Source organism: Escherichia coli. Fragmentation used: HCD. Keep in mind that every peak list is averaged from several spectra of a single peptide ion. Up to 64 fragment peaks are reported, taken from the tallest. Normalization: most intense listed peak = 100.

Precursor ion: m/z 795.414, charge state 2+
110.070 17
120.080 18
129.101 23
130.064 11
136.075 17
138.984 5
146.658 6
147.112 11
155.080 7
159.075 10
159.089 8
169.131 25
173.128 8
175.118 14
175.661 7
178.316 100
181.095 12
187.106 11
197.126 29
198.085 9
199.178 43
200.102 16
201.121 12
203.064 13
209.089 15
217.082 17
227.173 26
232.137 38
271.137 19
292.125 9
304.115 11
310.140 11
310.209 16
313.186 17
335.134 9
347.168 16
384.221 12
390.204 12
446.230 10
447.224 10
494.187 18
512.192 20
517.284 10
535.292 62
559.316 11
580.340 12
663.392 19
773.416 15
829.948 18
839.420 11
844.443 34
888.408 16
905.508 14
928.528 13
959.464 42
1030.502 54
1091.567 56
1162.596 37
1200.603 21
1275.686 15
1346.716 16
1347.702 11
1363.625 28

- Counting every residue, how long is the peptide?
  It contains 15 residues.

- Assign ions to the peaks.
  175.118 y1+ | 232.137 y2+ | 347.168 y3+ | 446.230 y4+ | 559.316 y5+ | 844.443 y8+ | 959.464 y9+ | 1030.502 y10+ | 1200.603 y12+ | 1363.625 y13+ | 227.173 b2+ | 390.204 b3+ | 447.224 b4+ | 199.178 a2+

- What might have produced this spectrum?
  {"LIM[+31.9898]GLADGEVLVDGR": 0.99}

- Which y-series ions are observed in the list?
  y1, y2, y3, y4, y5, y8, y9, y10, y12 and y13.

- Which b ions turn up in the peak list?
  b2, b3 and b4.